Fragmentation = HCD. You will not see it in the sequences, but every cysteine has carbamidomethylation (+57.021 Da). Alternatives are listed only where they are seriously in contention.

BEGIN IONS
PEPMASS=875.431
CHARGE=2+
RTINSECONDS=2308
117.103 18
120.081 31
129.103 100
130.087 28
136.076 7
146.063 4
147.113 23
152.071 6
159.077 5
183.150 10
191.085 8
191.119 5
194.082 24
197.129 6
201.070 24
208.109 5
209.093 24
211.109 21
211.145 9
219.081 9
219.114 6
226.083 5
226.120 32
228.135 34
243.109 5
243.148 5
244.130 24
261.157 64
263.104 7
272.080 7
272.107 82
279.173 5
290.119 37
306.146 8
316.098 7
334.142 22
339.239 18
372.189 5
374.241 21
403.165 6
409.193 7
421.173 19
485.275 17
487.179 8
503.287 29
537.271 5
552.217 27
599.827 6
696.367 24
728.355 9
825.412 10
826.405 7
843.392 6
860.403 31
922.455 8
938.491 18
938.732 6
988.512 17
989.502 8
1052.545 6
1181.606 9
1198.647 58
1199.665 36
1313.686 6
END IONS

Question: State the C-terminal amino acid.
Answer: Lysine, K.

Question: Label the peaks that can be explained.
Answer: 120.081 imm. F, 129.103 y1-H2O, 130.087 y1-NH3, 147.113 y1, 159.077 SA internal, 183.150 PL-CO internal, 191.085 a2, 191.119 AF-CO internal, 201.070 b2-H2O, 211.145 PL internal, 219.081 b2, 219.114 AF internal, 228.135 IN internal, 243.109 NQ internal, 243.148 y2-H2O, 244.130 y2-NH3, 261.157 y2, 263.104 FD internal, 272.107 b3-H2O, 290.119 b3, 306.146 SAF internal, 334.142 AFD internal, 339.239 PLK internal, 374.241 y3, 421.173 SAFD internal, 485.275 y4-H2O, 487.179 NQDE internal, 503.287 y4, 552.217 b5, 599.827 y10²⁺, 696.367 PLKNQD internal, 728.355 y6-H2O, 843.392 y7-NH3, 860.403 y7, 988.512 y8, 1181.606 y10-NH3, 1198.647 y10, 1313.686 y11

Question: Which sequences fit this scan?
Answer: MSAFDPLKNQDEINK
Reliability: confident

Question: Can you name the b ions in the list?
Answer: b2, b3 and b5.

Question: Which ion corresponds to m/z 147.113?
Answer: The ion y1 gives the peak at m/z 147.113; it corresponds to the last residue (K), charge 1+.